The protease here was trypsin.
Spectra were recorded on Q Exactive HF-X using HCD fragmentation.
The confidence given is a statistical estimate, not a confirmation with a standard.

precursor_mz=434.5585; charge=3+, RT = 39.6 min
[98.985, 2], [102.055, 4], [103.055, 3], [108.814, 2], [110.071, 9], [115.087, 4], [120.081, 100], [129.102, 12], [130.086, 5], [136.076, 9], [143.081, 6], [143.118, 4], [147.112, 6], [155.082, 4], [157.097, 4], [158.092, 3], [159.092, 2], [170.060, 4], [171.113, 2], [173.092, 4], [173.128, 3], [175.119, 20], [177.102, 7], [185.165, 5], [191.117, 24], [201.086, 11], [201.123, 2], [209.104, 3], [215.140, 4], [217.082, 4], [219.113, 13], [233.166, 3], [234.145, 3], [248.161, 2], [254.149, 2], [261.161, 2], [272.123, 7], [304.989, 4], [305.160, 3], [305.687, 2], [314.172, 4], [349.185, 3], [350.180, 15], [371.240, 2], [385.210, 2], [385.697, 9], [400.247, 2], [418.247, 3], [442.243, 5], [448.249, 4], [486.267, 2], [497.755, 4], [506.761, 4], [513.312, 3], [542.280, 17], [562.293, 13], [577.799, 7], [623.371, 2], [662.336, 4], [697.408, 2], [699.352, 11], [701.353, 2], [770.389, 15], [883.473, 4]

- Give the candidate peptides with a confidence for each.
  FAAEIAHNVSSR
Probability correct: 99%

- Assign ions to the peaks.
  102.055 is immonium E, 110.071 is immonium H, 115.087 is internal AA-CO, 120.081 is immonium F, 143.081 is internal AA, 158.092 is y1-NH3, 173.092 is internal AE-CO, 175.119 is y1, 191.117 is a2, 201.086 is internal AE, 209.104 is internal AH, 219.113 is b2, 272.123 is internal AAE, 314.172 is internal AEI, 349.185 is y3, 350.180 is y6^2, 385.210 is internal AAEI, 385.697 is y7^2, 442.243 is y8^2, 448.249 is y4, 497.755 is y9-H2O^2, 506.761 is y9^2, 542.280 is y10^2, 562.293 is y5, 577.799 is y11^2, 699.352 is y6, 770.389 is y7, 883.473 is y8

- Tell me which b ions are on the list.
  b2.

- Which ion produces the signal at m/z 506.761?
  At m/z 506.761 the ion is y9^2, which denotes the last 9 residues (EIAHNVSSR), charge 2+.